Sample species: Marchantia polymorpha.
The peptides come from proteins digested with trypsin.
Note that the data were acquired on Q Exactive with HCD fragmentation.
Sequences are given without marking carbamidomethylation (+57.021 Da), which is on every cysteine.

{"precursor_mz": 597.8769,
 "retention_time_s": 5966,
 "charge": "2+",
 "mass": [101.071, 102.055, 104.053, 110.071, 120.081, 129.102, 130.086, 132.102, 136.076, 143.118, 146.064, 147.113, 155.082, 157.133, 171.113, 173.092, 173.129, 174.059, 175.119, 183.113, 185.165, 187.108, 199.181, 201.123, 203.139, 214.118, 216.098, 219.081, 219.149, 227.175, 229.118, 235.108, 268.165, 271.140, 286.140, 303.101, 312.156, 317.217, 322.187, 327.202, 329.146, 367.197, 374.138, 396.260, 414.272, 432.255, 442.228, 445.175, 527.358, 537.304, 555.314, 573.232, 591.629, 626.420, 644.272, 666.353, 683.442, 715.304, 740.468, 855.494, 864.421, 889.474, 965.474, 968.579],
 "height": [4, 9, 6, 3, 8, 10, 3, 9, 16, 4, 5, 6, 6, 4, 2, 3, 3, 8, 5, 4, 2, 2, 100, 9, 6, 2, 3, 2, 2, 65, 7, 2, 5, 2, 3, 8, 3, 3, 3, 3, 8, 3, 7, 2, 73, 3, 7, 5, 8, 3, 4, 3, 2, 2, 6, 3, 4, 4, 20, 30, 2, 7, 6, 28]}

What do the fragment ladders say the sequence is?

The neutral mass of the precursor (m/z 597.8769, 2+) is 1193.739 Da.

Here is the y series, read from the C-terminus and starting from water plus a proton (19.018):
y1 147.113: +128.095 = K
y3 317.217: +170.104 = a gap that could be A + V, or G + L/I
y4 414.272: +97.055 = P
y5 527.358: +113.086 = L/I
y6 626.420: +99.062 = V
y7 683.442: +57.022 = G
y8 740.468: +57.026 = G
y9 855.494: +115.026 = D
y10 968.579: +113.085 = L/I
Beyond the last y ion, up to the whole peptide (MH+): 226.17 = perhaps L/I + L/I

From these steps alone: <226.17>LDGGVLP<170.104>K. Each L may be isoleucine.

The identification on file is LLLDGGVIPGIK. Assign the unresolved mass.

226.17 = LL (calculated 226.168)
170.104 = GI (calculated 170.106)
Peptide mass: 1193.738 Da (calculated).

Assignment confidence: near certain
Peak assignments:
- 147.113: y1
- 317.217: y3
- 414.272: y4
- 527.358: y5
- 626.420: y6
- 683.442: y7
- 740.468: y8
- 855.494: y9
- 968.579: y10
- 227.175: b2
- 129.102: y1-H2O
- 130.086: y1-NH3
- 396.260: y4-H2O
- 199.181: a2
- 143.118: GI-CO internal
- 155.082: PG internal
- 171.113: GI internal
- 201.123: LD-CO internal
- 214.118: GGV internal
- 229.118: LD internal
- 268.165: IPG internal
- 286.140: LDG internal
- 327.202: GGVI internal
- 329.146: DGGV internal